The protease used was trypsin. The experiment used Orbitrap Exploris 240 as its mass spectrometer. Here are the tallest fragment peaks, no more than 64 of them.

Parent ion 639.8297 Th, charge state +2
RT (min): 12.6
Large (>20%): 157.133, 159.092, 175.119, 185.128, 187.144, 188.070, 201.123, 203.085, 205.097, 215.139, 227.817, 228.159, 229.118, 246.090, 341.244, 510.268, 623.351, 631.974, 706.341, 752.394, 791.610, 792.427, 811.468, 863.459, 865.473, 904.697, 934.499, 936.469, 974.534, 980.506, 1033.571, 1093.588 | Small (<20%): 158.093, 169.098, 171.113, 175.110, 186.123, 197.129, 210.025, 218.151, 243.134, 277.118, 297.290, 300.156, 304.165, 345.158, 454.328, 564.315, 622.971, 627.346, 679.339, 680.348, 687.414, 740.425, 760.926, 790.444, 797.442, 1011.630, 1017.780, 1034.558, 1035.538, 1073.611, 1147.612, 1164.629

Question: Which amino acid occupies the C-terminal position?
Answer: The residue is arginine (R).

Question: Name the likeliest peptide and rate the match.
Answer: MNVAALDEFLR
How sure: 0.99

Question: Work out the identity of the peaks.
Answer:
934.499  y8+
246.090  b2+
175.119  y1+
863.459  y7+
792.427  y6+
1033.571  y9+
564.315  y4+
345.158  b3+
679.339  y5+
1147.612  y10+
158.093  y1-NH3+
Probably co-isolated: LALDLEIATYR, charge 2, m/z 639.36; its peaks: b2+ 185.128, y4+ 510.268, y5+ 623.351, y6+ 752.394, y7+ 865.473, y8+ 980.506, y9+ 1093.588, y10+ 1164.629